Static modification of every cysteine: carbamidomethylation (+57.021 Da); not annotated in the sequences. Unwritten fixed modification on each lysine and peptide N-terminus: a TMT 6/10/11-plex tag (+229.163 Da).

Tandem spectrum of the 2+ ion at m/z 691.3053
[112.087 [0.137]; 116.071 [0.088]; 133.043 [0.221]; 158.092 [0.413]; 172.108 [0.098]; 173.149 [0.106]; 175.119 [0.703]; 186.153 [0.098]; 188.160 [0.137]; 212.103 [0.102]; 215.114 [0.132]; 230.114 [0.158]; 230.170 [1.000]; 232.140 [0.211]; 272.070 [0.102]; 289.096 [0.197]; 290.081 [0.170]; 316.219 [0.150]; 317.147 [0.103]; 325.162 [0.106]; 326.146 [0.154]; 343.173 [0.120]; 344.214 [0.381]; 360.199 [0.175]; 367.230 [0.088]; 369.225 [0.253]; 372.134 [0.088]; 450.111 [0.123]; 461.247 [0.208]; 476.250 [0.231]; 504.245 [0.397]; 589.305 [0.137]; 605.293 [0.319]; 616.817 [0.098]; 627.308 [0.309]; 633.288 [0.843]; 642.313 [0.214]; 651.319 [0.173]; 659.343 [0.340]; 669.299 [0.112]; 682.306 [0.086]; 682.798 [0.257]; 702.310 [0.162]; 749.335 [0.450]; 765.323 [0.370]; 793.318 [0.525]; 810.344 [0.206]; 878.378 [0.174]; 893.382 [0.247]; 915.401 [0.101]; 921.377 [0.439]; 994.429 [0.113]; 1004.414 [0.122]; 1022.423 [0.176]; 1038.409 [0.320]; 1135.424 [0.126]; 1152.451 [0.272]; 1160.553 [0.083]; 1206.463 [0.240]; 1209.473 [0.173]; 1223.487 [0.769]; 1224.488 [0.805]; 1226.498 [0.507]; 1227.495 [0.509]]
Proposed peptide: NCECQTQGR (good, 90%)
Modified residues: only the fixed ones; Molecular formula: C49[13C]4H89N18[15N]O20S2; Calculated monoisotopic mass: 1380.6077 Da; Explained intensity: 60%; Bond coverage: 8 of 8; Order not shown by the fragments: none
Peak labels: {"y1 +R": 175.119, "y2 +G": 232.140, "y3 +Q": 360.199, "y4 +T": 461.247, "y5 +Q": 589.305, "y6 +C": 749.335, "y7 +E": 878.378, "y8 +C": 1038.409, "b1 +N": 344.214, "b2 +C": 504.245, "b3 +E": 633.288, "b4 +C": 793.318, "b5 +Q": 921.377, "b6 +T": 1022.423, "y1-17": 158.092, "y2-17": 215.114, "y3-17": 343.173, "b6-18": 1004.414, "a1": 316.219, "a2": 476.250, "a3": 605.293, "a4": 765.323, "a5": 893.382, "a6": 994.429, "precursor-18^2": 682.306, "precursor-17^2": 682.798, "internal-QT-18": 212.103, "internal-QT": 230.114, "internal-CE-18": 272.070, "internal-CQ": 289.096, "internal-CE": 290.081, "internal-CEC": 450.111, "imm. R-17": 112.087, "imm. C(cam)": 133.043, "intact tag": 230.170}

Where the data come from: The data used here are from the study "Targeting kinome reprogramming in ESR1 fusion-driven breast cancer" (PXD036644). The study covers Homo sapiens and Mus musculus. The sample: material: patient-derived xenograft tumor; clinical group: ER-positive breast cancer; fraction: 05. Digestion was done with trypsin. The peptide ions were fragmented by HCD; the mass spectrometer was LTQ Orbitrap.